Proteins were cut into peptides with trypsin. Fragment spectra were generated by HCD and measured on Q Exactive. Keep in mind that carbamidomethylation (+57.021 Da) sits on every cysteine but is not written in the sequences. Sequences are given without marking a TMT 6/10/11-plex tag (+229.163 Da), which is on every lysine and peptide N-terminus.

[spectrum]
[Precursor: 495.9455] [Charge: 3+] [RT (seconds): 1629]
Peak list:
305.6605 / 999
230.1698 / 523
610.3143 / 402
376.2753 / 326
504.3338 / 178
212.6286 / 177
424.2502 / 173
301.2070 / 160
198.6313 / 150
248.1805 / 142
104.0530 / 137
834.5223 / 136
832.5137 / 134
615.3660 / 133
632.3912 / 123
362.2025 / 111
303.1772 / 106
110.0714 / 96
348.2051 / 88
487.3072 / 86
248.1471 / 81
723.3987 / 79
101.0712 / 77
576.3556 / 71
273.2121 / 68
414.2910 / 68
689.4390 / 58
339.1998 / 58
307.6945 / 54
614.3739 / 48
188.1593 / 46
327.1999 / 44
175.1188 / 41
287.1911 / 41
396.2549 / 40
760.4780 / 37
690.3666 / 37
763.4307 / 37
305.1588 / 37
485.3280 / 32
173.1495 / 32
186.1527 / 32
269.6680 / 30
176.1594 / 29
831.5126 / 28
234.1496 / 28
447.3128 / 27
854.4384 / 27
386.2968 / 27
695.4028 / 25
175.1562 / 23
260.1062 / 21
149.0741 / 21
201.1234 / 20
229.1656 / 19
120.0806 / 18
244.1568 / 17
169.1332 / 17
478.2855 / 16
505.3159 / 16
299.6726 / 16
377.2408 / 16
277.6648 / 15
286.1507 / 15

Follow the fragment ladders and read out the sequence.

The neutral mass calculated from the precursor m/z 495.9455 and charge 3+ is 1484.815 Da.

y ladder from the C-terminus, baseline water + proton = 19.018:
y1 376.2753: +357.2575 = K(+229.16)
y2 504.3338: +128.0585 = Q
y3 632.3912: +128.0574 = Q
y4 763.4307: +131.0395 = M
Difference between MH+ and the last y ion: 722.39 = a gap (residues unknown)

Beginning at a proton (1.007), read the b ions from the N-terminus:
b1 287.1911: +286.1838 = G with the terminal +229.16
b2 424.2502: +137.0591 = H
b 610.3143: +186.0641 = a gap consistent with W, or A + D, or E + G
b 723.3987: +113.0844 = L/I
b 854.4384: +131.0397 = M
Step from the last b ion to MH+ less water: 613.37 = a gap (residues unknown)

Sequence with mass gaps: GH<gap 186.0641>LMQQK. L stands for leucine or isoleucine, which have the same mass.

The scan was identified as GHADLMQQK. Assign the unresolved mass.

AD accounts for the 186.0641 gap (calc. 186.064).
The peptide's calculated mass is 1484.818 Da.

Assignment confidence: 99%
Matched peaks: 101.0712 [Imm-Q] | 104.0530 [Imm-M] | 110.0714 [Imm-H] | 212.6286 [b2^2] | 230.1698 [cleaved tag] | 244.1568 [y2-NH3^2] | 248.1471 [b3^2] | 260.1062 [internal MQ] | 287.1911 [b1] | 305.6605 [b4^2] | 362.2025 [b5^2] | 376.2753 [y1] | 396.2549 [a2] | 424.2502 [b2] | 487.3072 [y2-NH3] | 504.3338 [y2] | 610.3143 [b4] | 615.3660 [y3-NH3] | 632.3912 [y3] | 695.4028 [a5] | 723.3987 [b5] | 763.4307 [y4] | 854.4384 [b6]